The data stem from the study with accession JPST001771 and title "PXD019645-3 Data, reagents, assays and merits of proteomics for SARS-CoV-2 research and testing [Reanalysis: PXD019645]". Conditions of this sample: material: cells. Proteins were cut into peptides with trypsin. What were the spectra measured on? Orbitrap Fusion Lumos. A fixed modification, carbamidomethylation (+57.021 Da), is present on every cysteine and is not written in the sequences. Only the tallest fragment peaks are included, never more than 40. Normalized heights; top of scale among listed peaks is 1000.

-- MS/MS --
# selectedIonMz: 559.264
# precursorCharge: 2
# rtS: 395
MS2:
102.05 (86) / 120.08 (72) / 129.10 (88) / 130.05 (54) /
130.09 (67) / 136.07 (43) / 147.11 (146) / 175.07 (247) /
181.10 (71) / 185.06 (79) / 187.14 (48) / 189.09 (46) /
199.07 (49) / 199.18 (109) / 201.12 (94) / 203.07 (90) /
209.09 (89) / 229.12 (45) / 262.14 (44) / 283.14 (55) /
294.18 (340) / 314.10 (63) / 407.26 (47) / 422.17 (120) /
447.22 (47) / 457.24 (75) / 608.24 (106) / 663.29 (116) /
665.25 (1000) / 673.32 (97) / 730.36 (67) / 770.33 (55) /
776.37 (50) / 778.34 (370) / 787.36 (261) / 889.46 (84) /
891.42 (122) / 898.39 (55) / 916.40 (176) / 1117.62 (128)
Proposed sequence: EPLLGGECDK (99%)
Modifications: only the fixed ones
Calculated mass: 1116.5121 Da
Share of listed intensity explained: 45%
Backbone bonds with an ion: 7 of 9
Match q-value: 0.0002
Precursor neutral mass: 1116.513 Da
Residues whose order the peaks leave open: E1-P2, G6-E7
Fragment assignments: 102.05 (a1); 129.10 (y1-H2O); 130.09 (y1-NH3); 147.11 (y1); 209.09 (b2-H2O); 262.14 (y2); 422.17 (y3); 608.24 (y5); 665.25 (y6); 778.34 (y7); 891.42 (y8)